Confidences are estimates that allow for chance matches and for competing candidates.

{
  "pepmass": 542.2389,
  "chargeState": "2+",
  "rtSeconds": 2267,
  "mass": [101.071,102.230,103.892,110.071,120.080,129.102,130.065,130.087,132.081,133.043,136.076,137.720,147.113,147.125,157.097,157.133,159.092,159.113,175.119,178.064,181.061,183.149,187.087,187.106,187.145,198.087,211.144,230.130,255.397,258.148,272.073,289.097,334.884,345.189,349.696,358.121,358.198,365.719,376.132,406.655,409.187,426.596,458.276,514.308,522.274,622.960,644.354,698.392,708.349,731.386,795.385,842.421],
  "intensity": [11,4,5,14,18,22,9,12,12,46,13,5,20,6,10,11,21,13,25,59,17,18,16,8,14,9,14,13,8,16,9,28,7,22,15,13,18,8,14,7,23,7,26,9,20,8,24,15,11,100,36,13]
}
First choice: C(cam)QSWLSM(ox)R, 0.99
Modifications: carbamidomethylation on C1 and oxidation on M7
Monoisotopic mass: 1082.4637 Da
Matched intensity: 48%
Bonds covered: 5 of 7
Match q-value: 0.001
Observed mass: 1082.463 Da
Identified fragments:
ion	m/z
imm. Q	101.07
a1	133.04
imm. W	159.09
y1	175.12
b2-NH3	272.07
b2	289.10
y3-CH4SO	345.19
b3-H2O	358.12
b3	376.13
y3	409.19
y4-CH4SO	458.28
y4	522.27
y5-CH4SO	644.35
y5	708.35
y6-CH4SO	731.39
y6	795.39

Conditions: Organism(s): Zalophus californianus. Sample conditions: material: plasma, undepleted. The enzyme used for digestion was trypsin. MS/MS acquired on Orbitrap Fusion Lumos.